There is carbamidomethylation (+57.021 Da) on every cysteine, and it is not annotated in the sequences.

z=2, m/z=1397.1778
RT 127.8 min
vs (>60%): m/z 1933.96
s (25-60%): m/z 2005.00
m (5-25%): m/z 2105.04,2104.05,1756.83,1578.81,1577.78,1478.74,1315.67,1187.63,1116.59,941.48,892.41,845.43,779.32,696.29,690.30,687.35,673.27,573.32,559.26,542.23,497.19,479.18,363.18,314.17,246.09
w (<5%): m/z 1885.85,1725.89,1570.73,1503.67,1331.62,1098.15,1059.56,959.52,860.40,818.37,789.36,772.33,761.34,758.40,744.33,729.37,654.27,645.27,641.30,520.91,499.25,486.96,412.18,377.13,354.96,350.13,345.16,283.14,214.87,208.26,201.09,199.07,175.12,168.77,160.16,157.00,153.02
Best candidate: AELMNMVAPSGDVYQAGTLSANPIGMR
Probability correct: 99%
Chemical formula: C118H193N33O39S3; Theoretical neutral mass: 2792.3296 Da; Intensity explained: 71%; Backbone bonds with an ion: 17 of 26; Taxon: Bdellovibrio bacteriovorus; Neutral mass: 2792.341 Da
Marked peaks:
175.12  y1
201.09  b2
246.09  internal MN
283.14  internal ANP
314.17  b3
345.16  internal NMV
363.18  y3
377.13  internal MNM
542.23  b5-17
559.26  b5
573.32  y5
673.27  b6-17
687.35  y6
690.30  b6
758.40  y7
772.33  b7-17
789.36  b7
845.43  y8
860.40  b8
941.48  y9-17
1059.56  y10
1116.59  y11
1187.63  y12
1315.67  y13
1478.74  y14
1933.96  y19
2005.00  y20
2104.05  y21
2105.04  y21 M+1

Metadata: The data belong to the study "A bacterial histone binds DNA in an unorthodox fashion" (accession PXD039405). Experimental condition: organism: Bdellovibrio bacteriovorus; material: cells; extract: whole cell extract; method: Q Exactive, HCD, 120 min gradient. Digestion: trypsin. Fragmentation was carried out by HCD.